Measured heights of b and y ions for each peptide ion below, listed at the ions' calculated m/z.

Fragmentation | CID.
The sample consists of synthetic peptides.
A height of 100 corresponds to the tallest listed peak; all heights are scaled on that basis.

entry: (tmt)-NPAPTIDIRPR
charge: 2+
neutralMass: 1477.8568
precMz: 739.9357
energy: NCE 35
peak_list:
- [272.172, 5.0, "y2"]
- [344.213, 17.0, "b1"]
- [385.238, 21.0, "y6++"]
- [428.273, 1.0, "y3"]
- [441.266, 4.0, "b2"]
- [484.288, 4.0, "y8++"]
- [512.303, 16.0, "b3"]
- [541.357, 81.0, "y4"]
- [568.333, 7.0, "y10++"]
- [604.353, 3.0, "b9++"]
- [609.356, 1.0, "b4"]
- [652.880, 7.0, "b10++"]
- [656.384, 3.0, "y5"]
- [710.403, 32.0, "b5"]
- [823.488, 4.0, "b6"]
- [938.514, 100.0, "b7"]
- [967.568, 10.0, "y8"]
- [1038.605, 1.0, "y9"]
- [1051.599, 1.0, "b8"]
- [1135.658, 15.0, "y10"]
- [1207.700, 4.0, "b9"]
- [1304.752, 6.0, "b10"]

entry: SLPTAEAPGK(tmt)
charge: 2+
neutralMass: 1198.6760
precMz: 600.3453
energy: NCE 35
peak_list:
- [376.276, 9.0, "y1"]
- [399.224, 4.0, "b4"]
- [401.237, 1.0, "y6++"]
- [433.297, 4.0, "y2"]
- [451.761, 7.0, "y7++"]
- [470.261, 10.0, "b5"]
- [500.287, 100.0, "y8++"]
- [530.350, 85.0, "y3"]
- [556.829, 5.0, "y9++"]
- [670.341, 41.0, "b7"]
- [730.430, 13.0, "y5"]
- [767.393, 1.0, "b8"]
- [801.467, 3.0, "y6"]
- [824.415, 2.0, "b9"]
- [999.567, 2.0, "y8"]

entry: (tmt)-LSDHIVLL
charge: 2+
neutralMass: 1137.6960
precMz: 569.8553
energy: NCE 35
peak_list:
- [245.186, 3.0, "y2"]
- [341.690, 12.0, "b4++"]
- [343.254, 1.0, "b1"]
- [344.254, 2.0, "y3"]
- [398.732, 38.0, "y7++"]
- [447.766, 100.0, "b6++"]
- [457.338, 14.0, "y4"]
- [504.308, 86.0, "b7++"]
- [545.313, 3.0, "b3"]
- [682.372, 9.0, "b4"]
- [709.424, 2.0, "y6"]
- [795.456, 9.0, "b5"]
- [796.456, 4.0, "y7"]
- [894.525, 5.0, "b6"]

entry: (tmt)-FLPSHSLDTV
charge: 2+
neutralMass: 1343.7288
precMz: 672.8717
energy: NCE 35
peak_list:
- [377.239, 3.0, "b1"]
- [406.237, 7.0, "b5++"]
- [449.753, 24.0, "b6++"]
- [490.323, 11.0, "b2"]
- [506.295, 8.0, "b7++"]
- [534.277, 1.0, "y5"]
- [563.808, 100.0, "b8++"]
- [587.375, 1.0, "b3"]
- [614.332, 26.0, "b9++"]
- [811.466, 13.0, "b5"]
- [855.421, 5.0, "y8"]
- [898.498, 5.0, "b6"]
- [1011.582, 1.0, "b7"]

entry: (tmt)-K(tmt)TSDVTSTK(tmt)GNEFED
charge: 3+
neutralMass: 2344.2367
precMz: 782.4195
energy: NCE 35
peak_list:
- [344.742, 1.9, "b2++"]
- [388.258, 3.7, "b3++"]
- [410.156, 3.7, "y3"]
- [445.771, 100.0, "b4++"]
- [495.305, 11.1, "b5++"]
- [534.264, 1.9, "y7++"]
- [545.829, 38.9, "b6++"]
- [587.428, 3.7, "b1"]
- [589.345, 11.1, "b7++"]
- [639.869, 14.8, "b8++"]
- [653.241, 3.7, "y5"]
- [678.828, 1.9, "y10++"]
- [688.476, 3.7, "b2"]
- [710.263, 3.7, "y6"]
- [728.362, 3.7, "y11++"]
- [818.498, 25.9, "b9++"]
- [847.009, 11.1, "b10++"]
- [890.535, 11.1, "b4"]
- [904.030, 5.6, "b11++"]
- [968.551, 27.8, "b12++"]
- [989.603, 3.7, "b5"]
- [1042.086, 5.6, "b13++"]
- [1067.521, 5.6, "y7"]
- [1090.651, 1.9, "b6"]
- [1168.568, 5.6, "y8"]
- [1255.600, 5.6, "y9"]
- [1356.648, 3.7, "y10"]
- [1455.716, 9.3, "y11"]

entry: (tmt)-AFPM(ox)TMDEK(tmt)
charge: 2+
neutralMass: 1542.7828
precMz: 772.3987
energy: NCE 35
peak_list:
- [301.207, 29.0, "b1"]
- [376.197, 1.0, "y4++"]
- [376.276, 23.0, "y1"]
- [448.276, 76.0, "b2"]
- [505.318, 100.0, "y2"]
- [545.328, 2.0, "b3"]
- [548.764, 7.0, "y7++"]
- [620.345, 8.0, "y3"]
- [622.299, 16.0, "y8++"]
- [692.364, 3.0, "b4"]
- [751.386, 8.0, "y4"]
- [793.412, 2.0, "b5"]
- [852.433, 8.0, "y5"]
- [924.452, 3.0, "b6"]
- [1039.479, 53.0, "b7"]
- [1096.522, 51.0, "y7"]
- [1168.522, 10.0, "b8"]
- [1243.590, 14.0, "y8"]

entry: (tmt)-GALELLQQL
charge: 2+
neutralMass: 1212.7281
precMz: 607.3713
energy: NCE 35
peak_list:
- [260.160, 18.0, "y2"]
- [358.229, 1.0, "b2"]
- [388.219, 17.0, "y3"]
- [471.313, 5.0, "b3"]
- [501.303, 10.0, "y4"]
- [600.355, 13.0, "b4"]
- [614.387, 3.0, "y5"]
- [713.440, 50.0, "b5"]
- [743.430, 3.0, "y6"]
- [826.524, 100.0, "b6"]
- [856.514, 1.0, "y7"]
- [954.582, 78.0, "b7"]
- [1082.641, 2.0, "b8"]

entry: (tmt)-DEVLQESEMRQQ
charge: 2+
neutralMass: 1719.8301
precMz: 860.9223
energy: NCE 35
peak_list:
- [345.197, 45.0, "b1"]
- [431.236, 5.0, "y3"]
- [474.240, 65.0, "b2"]
- [562.277, 83.0, "y4"]
- [573.308, 61.0, "b3"]
- [574.772, 12.0, "y9++"]
- [686.392, 59.0, "b4"]
- [688.827, 7.0, "y11++"]
- [691.319, 8.0, "y5"]
- [723.858, 100.0, "b10++"]
- [778.351, 69.0, "y6"]
- [787.888, 96.0, "b11++"]
- [814.451, 55.0, "b5"]
- [907.394, 31.0, "y7"]
- [943.493, 71.0, "b6"]
- [1030.525, 22.0, "b7"]
- [1035.452, 40.0, "y8"]
- [1148.536, 62.0, "y9"]
- [1159.568, 61.0, "b8"]
- [1247.605, 38.0, "y10"]
- [1290.609, 22.0, "b9"]
- [1376.647, 38.0, "y11"]
- [1446.710, 3.0, "b10"]

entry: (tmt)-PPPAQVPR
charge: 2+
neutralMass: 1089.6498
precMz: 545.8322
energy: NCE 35
peak_list:
- [175.119, 11.0, "y1"]
- [272.172, 11.0, "y2"]
- [285.672, 3.0, "y5++"]
- [327.223, 5.0, "b1"]
- [334.198, 2.0, "y6++"]
- [371.240, 5.0, "y3"]
- [382.724, 3.0, "y7++"]
- [424.276, 5.0, "b2"]
- [499.299, 5.0, "y4"]
- [521.328, 4.0, "b3"]
- [570.336, 3.0, "y5"]
- [592.366, 10.0, "b4"]
- [667.389, 24.0, "y6"]
- [720.424, 49.0, "b5"]
- [764.441, 100.0, "y7"]
- [819.493, 67.0, "b6"]
- [916.545, 15.0, "b7"]

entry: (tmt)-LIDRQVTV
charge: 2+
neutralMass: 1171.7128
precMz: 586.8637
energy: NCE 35
peak_list:
- [219.134, 7.0, "y2"]
- [301.685, 4.0, "y5++"]
- [318.202, 2.0, "y3"]
- [343.254, 29.0, "b1"]
- [359.198, 3.0, "y6++"]
- [364.237, 24.0, "b4++"]
- [415.740, 7.0, "y7++"]
- [428.266, 35.0, "b5++"]
- [446.261, 2.0, "y4"]
- [456.338, 23.0, "b2"]
- [477.800, 33.0, "b6++"]
- [528.324, 77.0, "b7++"]
- [571.365, 100.0, "b3"]
- [602.362, 65.0, "y5"]
- [717.389, 13.0, "y6"]
- [727.466, 11.0, "b4"]
- [830.473, 33.0, "y7"]
- [855.525, 3.0, "b5"]
- [954.593, 8.0, "b6"]
- [1055.641, 1.0, "b7"]

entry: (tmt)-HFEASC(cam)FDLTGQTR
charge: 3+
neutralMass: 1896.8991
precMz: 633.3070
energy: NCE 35
peak_list:
- [276.167, 4.0, "y2"]
- [322.174, 3.0, "b3++"]
- [357.692, 11.0, "b4++"]
- [367.229, 4.0, "b1"]
- [401.208, 5.0, "b5++"]
- [404.225, 4.0, "y3"]
- [461.247, 48.0, "y4"]
- [469.241, 3.0, "y8++"]
- [481.224, 17.0, "b6++"]
- [514.298, 2.0, "b2"]
- [549.256, 8.0, "y9++"]
- [554.758, 9.0, "b7++"]
- [562.294, 45.0, "y5"]
- [592.772, 3.0, "y10++"]
- [612.271, 100.0, "b8++"]
- [643.340, 5.0, "b3"]
- [668.813, 44.0, "b9++"]
- [675.378, 18.0, "y6"]
- [714.377, 9.0, "b4"]
- [719.337, 39.0, "b10++"]
- [747.848, 5.0, "b11++"]
- [790.405, 32.0, "y7"]
- [801.409, 7.0, "b5"]
- [811.877, 12.0, "b12++"]
- [862.401, 5.0, "b13++"]
- [937.474, 18.0, "y8"]
- [961.440, 5.0, "b6"]
- [1097.504, 2.0, "y9"]
- [1108.508, 1.0, "b7"]
- [1223.535, 1.0, "b8"]

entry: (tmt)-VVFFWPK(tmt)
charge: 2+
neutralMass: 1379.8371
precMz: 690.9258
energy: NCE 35
peak_list:
- [329.239, 32.0, "b1"]
- [376.276, 18.0, "y1"]
- [403.742, 1.0, "y4++"]
- [428.307, 28.0, "b2"]
- [473.328, 100.0, "y2"]
- [477.276, 1.0, "y5++"]
- [526.810, 10.0, "y6++"]
- [575.375, 36.0, "b3"]
- [659.408, 57.0, "y3"]
- [722.444, 51.0, "b4"]
- [806.476, 18.0, "y4"]
- [908.523, 40.0, "b5"]
- [953.545, 33.0, "y5"]
- [1005.576, 3.0, "b6"]
- [1052.613, 30.0, "y6"]

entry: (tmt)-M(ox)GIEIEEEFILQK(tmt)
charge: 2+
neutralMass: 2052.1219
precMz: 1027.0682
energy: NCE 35
peak_list:
- [376.276, 56.0, "y1"]
- [377.206, 16.0, "b1"]
- [434.227, 6.0, "b2"]
- [503.810, 5.0, "y6++"]
- [504.334, 62.0, "y2"]
- [547.311, 19.0, "b3"]
- [617.418, 100.0, "y3"]
- [676.354, 36.0, "b4"]
- [730.502, 43.0, "y4"]
- [789.438, 25.0, "b5"]
- [877.571, 67.0, "y5"]
- [918.480, 43.0, "b6"]
- [1006.613, 49.0, "y6"]
- [1047.523, 16.0, "b7"]
- [1135.656, 73.0, "y7"]
- [1176.566, 31.0, "b8"]
- [1264.699, 79.0, "y8"]
- [1323.634, 33.0, "b9"]
- [1377.783, 74.0, "y9"]
- [1436.718, 37.0, "b10"]
- [1506.825, 52.0, "y10"]
- [1549.802, 24.0, "b11"]
- [1619.909, 7.0, "y11"]
- [1676.931, 40.0, "y12"]
- [1677.861, 43.0, "b12"]